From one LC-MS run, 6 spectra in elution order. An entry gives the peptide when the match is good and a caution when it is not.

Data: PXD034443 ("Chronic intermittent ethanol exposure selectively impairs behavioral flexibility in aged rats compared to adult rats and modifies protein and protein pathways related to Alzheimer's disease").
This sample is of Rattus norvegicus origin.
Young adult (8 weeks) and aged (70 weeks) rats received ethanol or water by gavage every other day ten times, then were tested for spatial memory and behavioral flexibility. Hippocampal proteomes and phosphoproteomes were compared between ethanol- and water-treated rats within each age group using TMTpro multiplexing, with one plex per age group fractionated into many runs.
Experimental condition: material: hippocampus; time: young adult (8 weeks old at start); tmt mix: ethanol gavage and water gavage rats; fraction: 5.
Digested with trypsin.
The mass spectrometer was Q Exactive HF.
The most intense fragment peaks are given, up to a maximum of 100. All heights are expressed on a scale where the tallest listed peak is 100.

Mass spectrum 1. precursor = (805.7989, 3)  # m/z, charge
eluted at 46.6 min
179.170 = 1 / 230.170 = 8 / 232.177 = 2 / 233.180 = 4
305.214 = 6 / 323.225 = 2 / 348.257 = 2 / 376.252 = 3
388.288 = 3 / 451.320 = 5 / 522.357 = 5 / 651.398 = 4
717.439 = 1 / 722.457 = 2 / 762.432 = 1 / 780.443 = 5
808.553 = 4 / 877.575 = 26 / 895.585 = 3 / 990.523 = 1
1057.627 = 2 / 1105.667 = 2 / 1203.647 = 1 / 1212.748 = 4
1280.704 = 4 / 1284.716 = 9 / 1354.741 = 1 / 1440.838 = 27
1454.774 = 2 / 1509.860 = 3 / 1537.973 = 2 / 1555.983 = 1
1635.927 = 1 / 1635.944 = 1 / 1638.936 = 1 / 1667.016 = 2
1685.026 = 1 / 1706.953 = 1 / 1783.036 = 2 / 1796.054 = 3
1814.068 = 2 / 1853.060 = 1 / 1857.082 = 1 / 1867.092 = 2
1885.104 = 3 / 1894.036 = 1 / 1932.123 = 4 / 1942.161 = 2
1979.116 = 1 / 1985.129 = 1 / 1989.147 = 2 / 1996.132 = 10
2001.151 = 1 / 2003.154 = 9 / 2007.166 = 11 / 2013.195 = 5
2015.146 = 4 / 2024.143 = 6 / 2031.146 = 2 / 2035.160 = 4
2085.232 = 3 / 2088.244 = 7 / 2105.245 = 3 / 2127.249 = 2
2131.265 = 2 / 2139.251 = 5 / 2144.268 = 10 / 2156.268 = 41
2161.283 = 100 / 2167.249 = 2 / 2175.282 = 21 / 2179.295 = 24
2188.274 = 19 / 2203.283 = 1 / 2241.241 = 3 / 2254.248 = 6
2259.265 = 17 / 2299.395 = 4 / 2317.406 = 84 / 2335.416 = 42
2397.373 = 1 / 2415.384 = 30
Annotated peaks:
ion	m/z
y1	451.320
y2	522.357
y3	651.398
y4	780.443
y5	1212.748
y7	1440.838
b1	376.252
b2	808.553
b5	1203.647
b6	1635.944
b8	1894.036
y4-18	762.432
y8-98	1509.860
y9-98	1942.161
b3-98	877.575
b5-98	1105.667
b6-98	1537.973
b7-98	1667.016
b8-98	1796.054
b9-98	1867.092
a1	348.257
prec	2415.384
tag ion	305.214
Possible identities:
* (tmtpro)-AK(tmtpro)S(ph)PMK(tmtpro)EEAK(tmtpro): secure
Mods: a TMTpro tag on the N-terminus, a TMTpro tag on K2, phosphorylation on S3, a TMTpro tag on K6 and a TMTpro tag on K10
Monoisotopic mass: 2414.3751 Da
Organism: Rattus norvegicus

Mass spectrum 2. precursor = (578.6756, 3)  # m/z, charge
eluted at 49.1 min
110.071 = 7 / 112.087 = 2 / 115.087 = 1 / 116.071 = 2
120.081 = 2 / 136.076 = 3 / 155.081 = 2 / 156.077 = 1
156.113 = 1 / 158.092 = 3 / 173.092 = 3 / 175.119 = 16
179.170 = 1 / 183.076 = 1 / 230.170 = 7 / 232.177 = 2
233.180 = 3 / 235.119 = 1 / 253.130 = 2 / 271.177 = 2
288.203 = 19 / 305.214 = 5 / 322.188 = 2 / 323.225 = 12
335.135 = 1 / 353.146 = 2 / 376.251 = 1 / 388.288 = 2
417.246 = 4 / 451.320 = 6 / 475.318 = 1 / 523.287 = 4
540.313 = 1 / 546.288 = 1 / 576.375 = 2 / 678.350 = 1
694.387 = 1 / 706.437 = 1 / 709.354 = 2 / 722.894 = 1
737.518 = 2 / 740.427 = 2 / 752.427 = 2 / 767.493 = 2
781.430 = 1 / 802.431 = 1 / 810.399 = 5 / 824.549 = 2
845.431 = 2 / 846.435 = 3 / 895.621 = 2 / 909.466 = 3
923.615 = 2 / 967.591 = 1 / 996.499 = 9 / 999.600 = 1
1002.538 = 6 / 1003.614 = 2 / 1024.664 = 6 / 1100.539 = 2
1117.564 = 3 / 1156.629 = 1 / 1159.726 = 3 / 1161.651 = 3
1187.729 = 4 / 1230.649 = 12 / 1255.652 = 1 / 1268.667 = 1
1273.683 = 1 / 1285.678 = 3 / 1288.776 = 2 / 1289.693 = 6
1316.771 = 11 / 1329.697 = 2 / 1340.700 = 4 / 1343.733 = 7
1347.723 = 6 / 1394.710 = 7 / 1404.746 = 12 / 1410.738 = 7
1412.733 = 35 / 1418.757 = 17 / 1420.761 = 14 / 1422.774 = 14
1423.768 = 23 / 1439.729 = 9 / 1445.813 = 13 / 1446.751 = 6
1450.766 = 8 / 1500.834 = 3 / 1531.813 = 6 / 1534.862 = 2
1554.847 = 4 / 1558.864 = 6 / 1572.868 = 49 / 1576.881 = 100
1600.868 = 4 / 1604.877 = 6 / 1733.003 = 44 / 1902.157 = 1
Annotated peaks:
ion	m/z
y1	175.119
y2	288.203
y3	417.246
y4	546.288
y5	709.354
y6	810.399
y7	909.466
y8	996.499
b1	737.518
b2	824.549
b3	923.615
b4	1024.664
b5	1187.729
b6	1316.771
b7	1445.813
y1-17	158.092
y2-17	271.177
a3	895.621
a5	1159.726
a6	1288.776
prec	1733.003
immonium R-17	112.087
immonium Y	136.076
tag ion	305.214
Possible identities:
* (tmtpro)-K(tmtpro)SVTYEELR with an M+1 precursor: secure
Mods: a TMTpro tag on the N-terminus and a TMTpro tag on K1
Monoisotopic mass: 1732.0016 Da
Organism: Rattus norvegicus

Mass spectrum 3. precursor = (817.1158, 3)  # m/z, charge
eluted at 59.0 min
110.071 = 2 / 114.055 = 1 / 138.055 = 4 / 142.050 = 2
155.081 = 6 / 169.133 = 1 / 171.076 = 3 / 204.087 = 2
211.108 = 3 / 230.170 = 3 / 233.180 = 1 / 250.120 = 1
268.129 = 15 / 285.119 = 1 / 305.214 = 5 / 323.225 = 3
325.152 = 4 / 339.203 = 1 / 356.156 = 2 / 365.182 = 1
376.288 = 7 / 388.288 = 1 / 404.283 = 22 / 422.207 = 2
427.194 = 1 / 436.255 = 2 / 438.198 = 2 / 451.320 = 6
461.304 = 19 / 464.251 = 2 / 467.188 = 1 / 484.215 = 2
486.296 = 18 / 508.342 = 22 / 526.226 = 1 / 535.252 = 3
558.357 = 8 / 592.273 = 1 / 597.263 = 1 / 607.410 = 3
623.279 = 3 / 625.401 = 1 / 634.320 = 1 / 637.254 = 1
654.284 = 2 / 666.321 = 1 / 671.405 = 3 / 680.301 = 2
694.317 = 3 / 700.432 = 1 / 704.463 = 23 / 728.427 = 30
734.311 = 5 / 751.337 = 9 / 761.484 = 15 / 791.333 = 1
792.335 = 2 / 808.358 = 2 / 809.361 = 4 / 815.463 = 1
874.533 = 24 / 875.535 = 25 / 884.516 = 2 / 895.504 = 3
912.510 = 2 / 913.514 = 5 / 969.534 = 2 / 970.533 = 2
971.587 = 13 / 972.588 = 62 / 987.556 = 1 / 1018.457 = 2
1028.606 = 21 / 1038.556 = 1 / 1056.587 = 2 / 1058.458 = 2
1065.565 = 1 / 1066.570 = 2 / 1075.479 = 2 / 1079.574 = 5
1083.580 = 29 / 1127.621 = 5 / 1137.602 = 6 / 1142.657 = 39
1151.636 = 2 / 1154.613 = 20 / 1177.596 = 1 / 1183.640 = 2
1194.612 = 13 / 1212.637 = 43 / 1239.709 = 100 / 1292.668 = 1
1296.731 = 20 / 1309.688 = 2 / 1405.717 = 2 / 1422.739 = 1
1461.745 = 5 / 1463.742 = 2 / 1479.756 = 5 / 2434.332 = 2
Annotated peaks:
ion	m/z
y1	451.320
y2	508.342
y3	607.410
y4	704.463
y5	761.484
y6	874.533
y7	971.587
y7^2	486.296
y8	1028.606
b1	404.283
b2	461.304
b3	558.357
b4	671.405
b5	728.427
b7	912.510
b8	969.534
b9	1083.580
b10	1154.613
b9-18	1065.565
b11-17	1194.612
a1	376.288
a5	700.432
a7	884.516
int GP	155.081
int P(ox)G	171.076
int PP(ox)	211.108
int GPP(ox)	268.129
int GPP(ox)G	325.152
int PSGN	356.156
int PP(ox)GP	365.182
int PSGNA	427.194
int P(ox)GPP(ox)G	438.198
int PP(ox)GPV	464.251
int PSGNAG	484.215
int P(ox)GPSGN	526.226
int PP(ox)GPP(ox)G	535.252
tag ion	305.214
y6 M+1	875.535
b8 M+1	970.533
Possible identities:
* (tmtpro)-VGPP(ox)GPSGNAGPP(ox)GPP(ox)GPVGK(tmtpro): favoured

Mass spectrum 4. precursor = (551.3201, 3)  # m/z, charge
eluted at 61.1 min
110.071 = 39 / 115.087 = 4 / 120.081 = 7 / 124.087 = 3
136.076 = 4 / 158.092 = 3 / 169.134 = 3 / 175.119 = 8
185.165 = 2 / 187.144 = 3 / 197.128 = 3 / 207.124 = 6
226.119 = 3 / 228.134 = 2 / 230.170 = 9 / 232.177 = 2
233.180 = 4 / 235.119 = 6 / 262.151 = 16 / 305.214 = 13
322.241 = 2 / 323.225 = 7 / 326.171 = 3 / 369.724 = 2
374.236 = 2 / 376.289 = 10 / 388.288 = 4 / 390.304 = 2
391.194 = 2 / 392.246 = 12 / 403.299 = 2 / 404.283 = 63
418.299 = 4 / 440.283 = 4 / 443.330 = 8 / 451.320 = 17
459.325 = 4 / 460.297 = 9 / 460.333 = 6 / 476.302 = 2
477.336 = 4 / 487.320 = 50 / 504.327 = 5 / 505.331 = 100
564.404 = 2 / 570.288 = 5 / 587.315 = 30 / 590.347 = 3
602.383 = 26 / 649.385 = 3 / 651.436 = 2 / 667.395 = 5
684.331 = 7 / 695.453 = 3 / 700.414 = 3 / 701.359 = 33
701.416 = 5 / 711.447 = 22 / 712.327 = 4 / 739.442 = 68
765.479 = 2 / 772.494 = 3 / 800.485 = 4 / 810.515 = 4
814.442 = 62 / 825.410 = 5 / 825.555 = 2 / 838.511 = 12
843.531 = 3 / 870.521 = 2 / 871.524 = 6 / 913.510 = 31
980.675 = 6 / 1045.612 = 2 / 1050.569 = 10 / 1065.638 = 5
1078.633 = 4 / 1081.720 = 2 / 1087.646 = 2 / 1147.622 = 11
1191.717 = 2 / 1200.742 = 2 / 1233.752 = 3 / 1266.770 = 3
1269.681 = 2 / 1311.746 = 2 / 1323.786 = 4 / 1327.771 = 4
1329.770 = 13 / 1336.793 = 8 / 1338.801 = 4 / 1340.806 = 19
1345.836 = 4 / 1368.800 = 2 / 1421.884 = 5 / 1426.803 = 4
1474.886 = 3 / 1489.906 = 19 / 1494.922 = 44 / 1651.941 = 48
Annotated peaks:
ion	m/z
y1	175.119
y2	262.151
y3	391.194
y5	587.315
y6	701.359
y7	814.442
y8	913.510
y9	1050.569
y10	1147.622
b1	392.246
b2	505.331
b3	602.383
b4	739.442
b5	838.511
b6^2	476.302
b7	1065.638
y1-17	158.092
y5-17	570.288
y6-17	684.331
b2-18	487.320
a2	477.336
a4	711.447
a5	810.515
prec	1651.941
int PV-28	169.134
int PV	197.128
int PH-28	207.124
int IN	228.134
int PH	235.119
int PVE	326.171
immonium H	110.071
tag ion	305.214
Possible identities:
* (tmtpro)-SLPHVINPVESR: secure
Mods: a TMTpro tag on the N-terminus
Monoisotopic mass: 1650.9378 Da
Organism: Rattus norvegicus

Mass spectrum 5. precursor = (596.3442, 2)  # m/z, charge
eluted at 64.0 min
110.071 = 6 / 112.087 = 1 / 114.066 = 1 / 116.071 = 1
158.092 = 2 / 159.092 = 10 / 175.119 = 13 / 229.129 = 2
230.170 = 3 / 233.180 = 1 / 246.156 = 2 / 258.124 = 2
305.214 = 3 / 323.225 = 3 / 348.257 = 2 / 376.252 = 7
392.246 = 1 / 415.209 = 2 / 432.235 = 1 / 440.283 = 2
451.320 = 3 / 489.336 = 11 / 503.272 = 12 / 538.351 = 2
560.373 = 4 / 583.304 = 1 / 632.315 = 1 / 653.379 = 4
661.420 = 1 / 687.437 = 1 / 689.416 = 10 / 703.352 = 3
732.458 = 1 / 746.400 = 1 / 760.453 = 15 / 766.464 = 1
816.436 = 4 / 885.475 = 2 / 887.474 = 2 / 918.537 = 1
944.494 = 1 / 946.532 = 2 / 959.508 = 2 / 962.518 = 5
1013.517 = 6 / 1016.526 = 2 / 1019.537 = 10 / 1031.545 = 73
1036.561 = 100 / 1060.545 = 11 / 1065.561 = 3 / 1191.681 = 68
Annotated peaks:
ion	m/z
y1	175.119
y2	246.156
y3	432.235
y4	503.272
y5	632.315
y6	703.352
y7	816.436
b1	376.252
b2	489.336
b3	560.373
b4	689.416
b5	760.453
b6	946.532
y1-17	158.092
y2-17	229.129
y3-17	415.209
a1	348.257
a4	661.420
a5	732.458
a6	918.537
prec	1191.681
immonium R-17	112.087
immonium W	159.092
tag ion	305.214
Possible identities:
* (tmtpro)-AIAEAWAR: secure
Mods: a TMTpro tag on the N-terminus
Monoisotopic mass: 1190.6732 Da

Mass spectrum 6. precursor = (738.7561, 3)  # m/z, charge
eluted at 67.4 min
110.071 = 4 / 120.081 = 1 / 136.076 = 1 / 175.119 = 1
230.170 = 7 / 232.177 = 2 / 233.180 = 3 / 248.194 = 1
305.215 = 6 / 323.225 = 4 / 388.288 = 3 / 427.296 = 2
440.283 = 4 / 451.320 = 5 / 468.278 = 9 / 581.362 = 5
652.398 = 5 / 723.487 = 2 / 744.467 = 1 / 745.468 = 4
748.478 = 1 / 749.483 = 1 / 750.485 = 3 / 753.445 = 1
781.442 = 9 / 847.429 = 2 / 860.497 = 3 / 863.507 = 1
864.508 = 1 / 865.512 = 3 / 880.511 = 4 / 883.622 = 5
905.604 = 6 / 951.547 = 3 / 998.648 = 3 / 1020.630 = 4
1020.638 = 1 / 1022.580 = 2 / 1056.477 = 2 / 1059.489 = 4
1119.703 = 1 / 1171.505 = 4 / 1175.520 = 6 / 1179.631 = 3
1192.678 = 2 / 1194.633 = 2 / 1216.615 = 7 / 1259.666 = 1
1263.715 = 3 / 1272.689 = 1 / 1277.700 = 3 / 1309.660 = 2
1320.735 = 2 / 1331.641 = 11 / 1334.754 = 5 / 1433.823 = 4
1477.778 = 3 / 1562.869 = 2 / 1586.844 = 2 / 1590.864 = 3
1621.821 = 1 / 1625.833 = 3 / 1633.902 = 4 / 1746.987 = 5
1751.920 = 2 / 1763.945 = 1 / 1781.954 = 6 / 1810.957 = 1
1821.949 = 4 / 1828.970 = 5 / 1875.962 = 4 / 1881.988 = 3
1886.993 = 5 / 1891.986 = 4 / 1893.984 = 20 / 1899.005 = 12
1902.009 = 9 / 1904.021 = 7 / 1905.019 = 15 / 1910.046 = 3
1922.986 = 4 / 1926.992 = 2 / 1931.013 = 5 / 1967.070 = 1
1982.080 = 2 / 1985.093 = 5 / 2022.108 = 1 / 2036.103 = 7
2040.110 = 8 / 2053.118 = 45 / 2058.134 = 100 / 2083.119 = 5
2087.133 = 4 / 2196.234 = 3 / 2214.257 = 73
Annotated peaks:
ion	m/z
y1	451.320
y2	883.622
y3	998.648
y5	1192.678
y6	1263.715
y7	1334.754
y8	1433.823
y9	1562.869
y10	1633.902
y11	1746.987
b1	468.278
b2	581.362
b3	652.398
b4	781.442
b5	880.511
b6	951.547
b7	1022.580
b9	1216.615
b10	1331.641
b11	1763.945
a1	440.283
a4	753.445
prec	2214.257
immonium Y	136.076
tag ion	305.215
Possible identities:
* (tmtpro)-YLAEVAAGDDK(tmtpro)K(tmtpro) with a sodium ion in place of a proton (+21.982 Da); the site is not settled: probable
Organism: Rattus norvegicus